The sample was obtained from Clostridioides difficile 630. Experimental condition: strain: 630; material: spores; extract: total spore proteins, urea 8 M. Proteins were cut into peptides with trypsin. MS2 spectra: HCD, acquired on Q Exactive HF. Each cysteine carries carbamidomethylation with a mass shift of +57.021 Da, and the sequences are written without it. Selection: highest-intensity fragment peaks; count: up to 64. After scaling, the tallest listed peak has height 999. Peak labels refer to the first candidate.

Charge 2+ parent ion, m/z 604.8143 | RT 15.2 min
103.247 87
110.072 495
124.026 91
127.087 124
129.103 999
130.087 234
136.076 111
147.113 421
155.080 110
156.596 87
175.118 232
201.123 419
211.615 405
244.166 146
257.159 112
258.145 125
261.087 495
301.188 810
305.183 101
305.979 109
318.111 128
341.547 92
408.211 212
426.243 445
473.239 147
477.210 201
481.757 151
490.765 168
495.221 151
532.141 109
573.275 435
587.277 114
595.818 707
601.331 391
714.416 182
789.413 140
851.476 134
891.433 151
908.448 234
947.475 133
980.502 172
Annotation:
147.113  y1 +K
244.166  y2 +P
301.188  y3 +G
473.239  y5 +GN[Deamidated]
601.331  y6 +K
714.416  y7 +I
851.476  y8 +H
426.243  y8++
490.765  y9++ +E
495.221  b4
908.448  b8
129.103  y1-H2O
130.087  y1-NH3
481.757  y9-H2O++
477.210  b4-H2O
201.123  a2
595.818  p-H2O++
127.087  GP-CO internal
155.080  GP internal
110.072  immonium H
Interpretation: EVEHIKGN[Deamidated]GPK
Estimated confidence: 0.98
Competing matches: -
Modified residues: deamidation on N8; Molecular formula: C52H85N15O18; Theoretical neutral mass: 1207.6197 Da; Precursor mass error: -4.7 ppm; Matched intensity: 65%; Cleavages seen: 8 of 10; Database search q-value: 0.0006; Taxon: Clostridioides difficile; Observed mass: 1207.614 Da; Order taken from the database: E1-V2, G7-N8